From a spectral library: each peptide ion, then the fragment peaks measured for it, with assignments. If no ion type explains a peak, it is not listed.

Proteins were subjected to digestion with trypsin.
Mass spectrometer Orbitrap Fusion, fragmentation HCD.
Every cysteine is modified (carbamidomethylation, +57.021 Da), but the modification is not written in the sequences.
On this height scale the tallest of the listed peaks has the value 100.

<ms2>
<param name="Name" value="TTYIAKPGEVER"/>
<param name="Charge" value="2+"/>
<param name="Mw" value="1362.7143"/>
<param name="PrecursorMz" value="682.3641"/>
<mz>998.563 885.479 814.441 686.348 581.319 366.167 348.156 203.103 175.119 136.076</mz>
<rel>19 56 21 100 19 20 60 16 48 82</rel>
<label>"y9+" "y8+" "y7+" "y6+" "y10++" "b3+" "b3-H2O+" "b2+" "y1+" "immonium Y"</label>
</ms2>
Estimated confidence: 99%

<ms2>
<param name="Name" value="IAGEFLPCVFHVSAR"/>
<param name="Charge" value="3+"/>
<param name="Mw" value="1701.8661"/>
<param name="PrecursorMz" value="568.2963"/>
<mz>1072.527 975.476 815.447 716.379 593.311 536.768 432.253 405.174 334.138 333.186 258.107 242.148 185.127 175.118 157.133</mz>
<rel>100 10 14 19 9 53 10 13 43 11 14 18 55 20 57</rel>
<label>"y9+" "y8+" "y7+" "y6+" "y10++" "y9++" "y4+" "internal AGEF" "internal GEF" "y3+" "internal AGE" "b3+" "b2+" "y1+" "a2+"</label>
</ms2>
Estimated confidence: 99%

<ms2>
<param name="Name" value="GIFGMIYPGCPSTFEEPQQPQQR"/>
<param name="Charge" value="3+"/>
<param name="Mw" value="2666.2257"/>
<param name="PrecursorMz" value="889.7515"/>
<mz>1571.733 1387.650 1286.604 1139.536 1121.536 1096.488 1024.954 1010.494 943.422 881.452 786.370 784.398 782.383 754.390 691.292 656.341 619.322 591.329 562.248 528.286 506.240 478.245 441.230 354.175 318.175 315.110 261.157 226.117 175.118</mz>
<rel>9 7 9 13 7 11 12 24 22 100 6 9 9 9 7 18 14 10 6 81 18 8 35 15 9 16 6 15 16</rel>
<label>"y13+" "y11+" "y10+" "y9+" "y9-H2O+" "b10+" "y17++" "y8+" "y16++" "y7+" "y13++" "y6+" "b7+" "a7+" "internal PSTFEE" "y5+" "b6+" "a6+" "internal PSTFE" "y4+" "b5+" "a5+" "y7++" "internal PQQ" "b3+" "internal PGC" "internal IF" "internal PQ" "y1+"</label>
</ms2>
Estimated confidence: 99%

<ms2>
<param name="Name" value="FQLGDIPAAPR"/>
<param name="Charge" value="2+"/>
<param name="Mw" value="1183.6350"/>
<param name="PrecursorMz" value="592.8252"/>
<mz>909.509 796.427 739.406 624.379 511.296 276.133 272.171 259.106 175.118 120.080</mz>
<rel>56 38 7 27 44 68 8 19 20 100</rel>
<label>"y9+" "y8+" "y7+" "y6+" "y5+" "b2+" "y2+" "b2-NH3+" "y1+" "immonium F"</label>
</ms2>
Estimated confidence: 99%